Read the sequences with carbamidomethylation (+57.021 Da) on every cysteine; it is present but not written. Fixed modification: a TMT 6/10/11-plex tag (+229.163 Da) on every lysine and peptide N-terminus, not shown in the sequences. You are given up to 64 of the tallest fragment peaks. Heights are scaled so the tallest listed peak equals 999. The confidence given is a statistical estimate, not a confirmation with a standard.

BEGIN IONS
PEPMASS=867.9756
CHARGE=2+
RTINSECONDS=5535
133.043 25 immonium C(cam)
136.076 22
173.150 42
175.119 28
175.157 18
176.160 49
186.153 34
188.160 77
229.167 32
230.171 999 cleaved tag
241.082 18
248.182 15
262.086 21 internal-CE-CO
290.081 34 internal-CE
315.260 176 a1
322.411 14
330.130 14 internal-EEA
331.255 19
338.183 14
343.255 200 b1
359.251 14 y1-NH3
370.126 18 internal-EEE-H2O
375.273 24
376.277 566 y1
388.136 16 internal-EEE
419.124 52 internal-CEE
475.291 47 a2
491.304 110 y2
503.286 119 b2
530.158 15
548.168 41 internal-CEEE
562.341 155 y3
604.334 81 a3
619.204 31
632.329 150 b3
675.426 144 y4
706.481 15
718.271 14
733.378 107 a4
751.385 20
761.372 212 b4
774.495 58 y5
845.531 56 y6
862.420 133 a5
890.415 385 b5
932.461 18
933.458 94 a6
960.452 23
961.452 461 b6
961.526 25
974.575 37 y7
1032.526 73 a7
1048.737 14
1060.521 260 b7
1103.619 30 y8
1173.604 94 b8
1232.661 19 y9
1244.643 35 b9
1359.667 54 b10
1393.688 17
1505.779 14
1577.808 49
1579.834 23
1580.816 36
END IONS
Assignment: LCEEEAVIADK (prob. 99%)
Modified residues: only the fixed ones
Formula: C69[13C]8H129N15[15N]2O25S
Calculated monoisotopic mass: 1733.9275 Da
Error: +5.3 ppm
Explained intensity: 88%
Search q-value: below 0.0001
Protein match: Dystonin (Dst, Q91ZU6)
Species: Mus musculus

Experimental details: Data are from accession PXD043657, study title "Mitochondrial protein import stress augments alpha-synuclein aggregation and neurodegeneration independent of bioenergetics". The specimen is from Mus musculus. Experimental condition: material: spinal cord, Triton X-100 insoluble fraction; extract: 0.5% Triton X-100 insoluble fraction. Proteins were cut into peptides with trypsin. The data come from Orbitrap Fusion Lumos.